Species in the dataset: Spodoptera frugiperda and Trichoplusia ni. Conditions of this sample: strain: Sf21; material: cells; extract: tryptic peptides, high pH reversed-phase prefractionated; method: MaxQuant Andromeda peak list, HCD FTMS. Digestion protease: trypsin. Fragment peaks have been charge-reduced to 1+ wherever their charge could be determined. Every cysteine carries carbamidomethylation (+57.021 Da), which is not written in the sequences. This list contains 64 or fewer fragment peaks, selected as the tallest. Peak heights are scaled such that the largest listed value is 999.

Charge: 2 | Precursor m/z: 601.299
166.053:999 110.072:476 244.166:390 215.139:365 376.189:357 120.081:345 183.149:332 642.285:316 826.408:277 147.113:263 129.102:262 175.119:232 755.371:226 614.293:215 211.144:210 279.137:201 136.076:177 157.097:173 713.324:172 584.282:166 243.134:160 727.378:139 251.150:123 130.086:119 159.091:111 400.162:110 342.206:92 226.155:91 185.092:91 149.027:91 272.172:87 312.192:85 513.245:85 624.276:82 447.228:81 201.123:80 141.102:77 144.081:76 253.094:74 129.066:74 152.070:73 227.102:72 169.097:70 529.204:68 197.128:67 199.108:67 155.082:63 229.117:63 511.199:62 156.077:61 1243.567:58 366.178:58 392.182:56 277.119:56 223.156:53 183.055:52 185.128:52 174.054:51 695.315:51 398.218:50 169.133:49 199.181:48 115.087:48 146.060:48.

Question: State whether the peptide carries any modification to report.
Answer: Yes, this peptide carries oxidation on M10.

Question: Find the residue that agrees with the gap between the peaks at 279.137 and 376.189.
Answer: A gap of 97.052 fits proline (P), residue mass 97.053.

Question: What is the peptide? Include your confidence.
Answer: IEFDHLAPLM[+15.9949] 99%

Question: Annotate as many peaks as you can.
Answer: {"166.05": "y1", "279.14": "y2", "376.19": "y3", "447.23": "y4", "243.13": "b2", "642.29": "b5", "755.37": "b6", "826.41": "b7", "312.19": "y3-CH4SO", "624.28": "b5-H2O", "215.14": "a2", "614.29": "a5", "727.38": "a6", "141.10": "internal-AP-CO", "169.10": "internal-AP", "183.15": "internal-PL-CO", "185.13": "internal-LA", "211.14": "internal-PL", "223.16": "internal-HL-CO", "251.15": "internal-HL", "253.09": "internal-DH", "277.12": "internal-EF", "366.18": "internal-DHL", "400.16": "internal-FDH", "513.25": "internal-FDHL", "529.20": "internal-EFDH", "110.07": "imm H", "120.08": "imm F"}

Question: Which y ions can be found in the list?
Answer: y1, y2, y3 and y4.

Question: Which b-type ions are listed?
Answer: b2, b5, b6 and b7.

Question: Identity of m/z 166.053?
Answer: m/z 166.053: y1, the last residue (M), charge 1+.